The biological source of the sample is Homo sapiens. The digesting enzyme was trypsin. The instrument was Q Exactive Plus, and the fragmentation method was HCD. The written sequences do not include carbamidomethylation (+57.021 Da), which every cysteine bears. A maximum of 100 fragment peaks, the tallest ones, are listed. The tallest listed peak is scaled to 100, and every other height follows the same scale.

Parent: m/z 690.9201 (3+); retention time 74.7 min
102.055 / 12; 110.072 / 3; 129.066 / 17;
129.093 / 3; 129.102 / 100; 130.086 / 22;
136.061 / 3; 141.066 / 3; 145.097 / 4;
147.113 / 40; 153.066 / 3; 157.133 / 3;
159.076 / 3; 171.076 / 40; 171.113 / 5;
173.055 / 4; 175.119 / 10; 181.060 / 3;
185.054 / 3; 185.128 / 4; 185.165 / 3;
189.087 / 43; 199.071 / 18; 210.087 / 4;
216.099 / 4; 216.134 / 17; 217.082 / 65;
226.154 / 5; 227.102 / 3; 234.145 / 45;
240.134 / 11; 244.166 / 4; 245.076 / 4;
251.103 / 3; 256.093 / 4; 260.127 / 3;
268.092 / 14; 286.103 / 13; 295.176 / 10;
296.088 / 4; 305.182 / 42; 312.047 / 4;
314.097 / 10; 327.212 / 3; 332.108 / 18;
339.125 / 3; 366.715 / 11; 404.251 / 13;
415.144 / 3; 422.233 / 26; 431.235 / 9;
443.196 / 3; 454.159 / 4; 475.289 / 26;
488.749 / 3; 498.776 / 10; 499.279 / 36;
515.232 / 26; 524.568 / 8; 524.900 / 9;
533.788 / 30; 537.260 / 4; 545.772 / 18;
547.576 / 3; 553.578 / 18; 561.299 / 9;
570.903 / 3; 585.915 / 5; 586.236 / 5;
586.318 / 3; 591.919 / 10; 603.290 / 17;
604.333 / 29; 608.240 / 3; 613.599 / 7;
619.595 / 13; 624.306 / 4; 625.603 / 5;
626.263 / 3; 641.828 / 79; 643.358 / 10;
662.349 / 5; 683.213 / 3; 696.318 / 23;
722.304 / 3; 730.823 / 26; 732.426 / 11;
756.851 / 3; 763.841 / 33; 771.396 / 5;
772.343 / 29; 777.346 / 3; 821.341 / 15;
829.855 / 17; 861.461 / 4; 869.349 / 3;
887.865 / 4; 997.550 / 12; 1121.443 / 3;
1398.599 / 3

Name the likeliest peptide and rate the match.
TDDT[+79.9663]S[+79.9663]GEDNDEKEAVASK
Certainty: 98%

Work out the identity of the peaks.
immonium E: 102.055
y1-H2O: 129.102
y1-NH3: 130.086
int AS-H2O: 141.066
y1: 147.113
int AS: 159.076
int AV: 171.113
a2: 189.087
b2-H2O: 199.071
y2-H2O: 216.134
b2: 217.082
y2: 234.145
int ED: 245.076
y3: 305.182
b3-H2O: 314.097
b3: 332.108
y7^2: 366.715
y4: 404.251
b4-H3PO4: 415.144
y8-H2O^2: 422.233
y8^2: 431.235
y5: 475.289
y9^2: 488.749
y10-NH3^2: 537.260
y10^2: 545.772
y6-H2O: 586.318
y11^2: 603.290
y6: 604.333
y13^2: 696.318
y14-H3PO4^2: 730.823
y7: 732.426
y15-H3PO4^2: 821.341
y8: 861.461

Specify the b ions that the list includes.
b2 and b3.

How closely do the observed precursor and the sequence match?
The computed m/z is 690.9190; the error is therefore +1.6 ppm.

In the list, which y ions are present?
y1, y2, y3, y4, y5, y6, y7, y8, y9, y10, y11 and y13.